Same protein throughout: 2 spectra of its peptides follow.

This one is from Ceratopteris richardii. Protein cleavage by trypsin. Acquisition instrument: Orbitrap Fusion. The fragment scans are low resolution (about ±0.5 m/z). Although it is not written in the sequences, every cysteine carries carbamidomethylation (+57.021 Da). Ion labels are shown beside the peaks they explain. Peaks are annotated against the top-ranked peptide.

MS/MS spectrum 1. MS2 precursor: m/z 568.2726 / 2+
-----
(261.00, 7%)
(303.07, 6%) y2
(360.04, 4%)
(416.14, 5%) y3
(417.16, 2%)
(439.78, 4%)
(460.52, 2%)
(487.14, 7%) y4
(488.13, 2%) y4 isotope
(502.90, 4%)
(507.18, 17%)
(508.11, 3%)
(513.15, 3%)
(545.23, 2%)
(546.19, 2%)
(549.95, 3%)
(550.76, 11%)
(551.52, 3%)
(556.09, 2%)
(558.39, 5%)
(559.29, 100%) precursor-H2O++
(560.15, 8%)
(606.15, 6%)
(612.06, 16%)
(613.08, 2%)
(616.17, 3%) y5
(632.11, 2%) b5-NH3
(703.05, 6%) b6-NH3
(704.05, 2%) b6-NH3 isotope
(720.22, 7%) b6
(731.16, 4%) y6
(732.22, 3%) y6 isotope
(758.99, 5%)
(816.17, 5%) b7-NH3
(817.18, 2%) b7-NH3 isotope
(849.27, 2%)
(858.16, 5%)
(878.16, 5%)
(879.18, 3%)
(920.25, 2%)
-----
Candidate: QEFDEALQR
Probability correct: 0.99

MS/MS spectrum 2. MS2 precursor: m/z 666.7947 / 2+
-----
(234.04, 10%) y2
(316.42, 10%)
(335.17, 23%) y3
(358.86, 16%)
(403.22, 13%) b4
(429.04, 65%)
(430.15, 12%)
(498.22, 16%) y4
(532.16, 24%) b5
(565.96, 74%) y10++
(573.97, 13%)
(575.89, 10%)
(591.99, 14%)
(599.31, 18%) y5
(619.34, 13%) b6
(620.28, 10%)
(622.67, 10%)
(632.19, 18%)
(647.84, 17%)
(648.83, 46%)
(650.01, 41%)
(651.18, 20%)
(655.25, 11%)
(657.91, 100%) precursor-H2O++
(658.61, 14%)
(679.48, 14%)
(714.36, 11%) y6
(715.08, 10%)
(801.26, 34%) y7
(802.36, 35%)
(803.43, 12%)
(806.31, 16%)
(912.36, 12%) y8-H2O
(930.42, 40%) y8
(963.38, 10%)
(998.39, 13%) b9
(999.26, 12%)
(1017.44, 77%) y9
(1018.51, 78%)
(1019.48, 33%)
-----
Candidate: SDISESDTYTSK
Probability correct: 0.99

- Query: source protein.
  phosphoenolpyruvate carboxylase (KP509_20G053500, A0A8T2SG43).

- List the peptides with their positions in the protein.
  QEFDEALQR (219-227), SDISESDTYTSK (405-416).

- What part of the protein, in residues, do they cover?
  The protein has 973 residues and they cover 21 of them (2%).